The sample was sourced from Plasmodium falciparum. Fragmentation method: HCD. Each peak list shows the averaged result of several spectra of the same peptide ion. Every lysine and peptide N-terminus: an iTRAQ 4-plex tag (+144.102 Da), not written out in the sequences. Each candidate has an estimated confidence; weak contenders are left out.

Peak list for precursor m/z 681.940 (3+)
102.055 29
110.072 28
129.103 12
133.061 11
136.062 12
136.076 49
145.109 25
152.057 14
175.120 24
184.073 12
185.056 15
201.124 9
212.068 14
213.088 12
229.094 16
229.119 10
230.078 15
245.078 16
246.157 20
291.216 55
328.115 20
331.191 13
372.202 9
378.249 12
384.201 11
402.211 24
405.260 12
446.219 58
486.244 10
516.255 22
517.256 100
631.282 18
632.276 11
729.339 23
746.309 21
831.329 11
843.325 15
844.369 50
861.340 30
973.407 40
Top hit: WDAPDDELDNDNSS(ph)AR (confidence 0.75) / WDAPDDELDNDNS(ph)SAR (confidence 0.25)
Too few site-determining ions to place the modification firmly.
Interpreted peaks for the leading candidate: y1 (175.12) | y2 (246.16) | b1 (331.19) | b2 (446.22) | b3 (517.26) | b5 (729.34) | b6 (844.37) | b7 (973.41) | y4-H3PO4 (402.21) | y5-H3PO4 (516.26) | y6-H3PO4 (631.28) | internal-LD-CO (201.12) | internal-PD (213.09) | internal-LD (229.12) | internal-DN (230.08) | internal-DE (245.08) | internal-PDD (328.12) | imm E (102.06) | tag ion (145.11) | y6-H3PO4 isotope (632.28)